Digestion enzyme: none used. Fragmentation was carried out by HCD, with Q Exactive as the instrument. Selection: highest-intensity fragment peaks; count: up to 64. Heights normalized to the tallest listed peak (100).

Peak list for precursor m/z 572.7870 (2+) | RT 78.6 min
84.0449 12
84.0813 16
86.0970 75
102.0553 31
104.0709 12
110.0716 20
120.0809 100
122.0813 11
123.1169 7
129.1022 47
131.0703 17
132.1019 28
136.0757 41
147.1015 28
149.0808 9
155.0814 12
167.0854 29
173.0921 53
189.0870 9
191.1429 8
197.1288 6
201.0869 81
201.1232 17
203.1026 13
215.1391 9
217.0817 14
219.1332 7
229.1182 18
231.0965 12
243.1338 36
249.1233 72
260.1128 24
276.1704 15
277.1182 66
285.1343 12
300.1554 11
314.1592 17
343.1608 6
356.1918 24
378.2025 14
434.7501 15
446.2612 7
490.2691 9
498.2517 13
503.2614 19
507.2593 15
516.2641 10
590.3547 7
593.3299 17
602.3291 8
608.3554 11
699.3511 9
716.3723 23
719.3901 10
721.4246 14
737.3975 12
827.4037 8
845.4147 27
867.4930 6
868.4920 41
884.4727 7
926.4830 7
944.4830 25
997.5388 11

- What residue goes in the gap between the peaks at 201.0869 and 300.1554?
  Subtraction gives 99.0685, which matches the residue mass of valine (V) (99.0684).

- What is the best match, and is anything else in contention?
  AEVENVFHSL
Certainty: 0.99

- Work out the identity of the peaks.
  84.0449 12 immonium E-H2O
84.0813 16 ?
86.0970 75 immonium L/I
102.0553 31 immonium E
104.0709 12 ?
110.0716 20 immonium H
120.0809 100 immonium F
122.0813 11 ?
123.1169 7 ?
129.1022 47 ?
131.0703 17 ?
132.1019 28 y1
136.0757 41 ?
147.1015 28 ?
149.0808 9 ?
155.0814 12 ?
167.0854 29 ?
173.0921 53 a2
189.0870 9 ?
191.1429 8 ?
197.1288 6 ?
201.0869 81 b2
201.1232 17 y2-H2O
203.1026 13 ?
215.1391 9 ?
217.0817 14 ?
219.1332 7 y2
229.1182 18 ?
231.0965 12 ?
243.1338 36 ?
249.1233 72 ?
260.1128 24 ?
276.1704 15 ?
277.1182 66 ?
285.1343 12 ?
300.1554 11 b3
314.1592 17 ?
343.1608 6 int(VEN)
356.1918 24 y3
378.2025 14 ?
434.7501 15 ?
446.2612 7 ?
490.2691 9 ?
498.2517 13 ?
503.2614 19 y4
507.2593 15 ?
516.2641 10 ?
590.3547 7 ?
593.3299 17 ?
602.3291 8 y5
608.3554 11 ?
699.3511 9 y6-NH3
716.3723 23 y6
719.3901 10 ?
721.4246 14 ?
737.3975 12 ?
827.4037 8 y7-H2O
845.4147 27 y7
867.4930 6 ?
868.4920 41 ?
884.4727 7 ?
926.4830 7 ?
944.4830 25 y8
997.5388 11 ?
Likely interfering peptide: FEFKFGKEL, 2+, precursor 572.81. Ions: b2 277.12, y4 446.26, y5 593.33, y6 721.42, y7 868.49, y8 997.54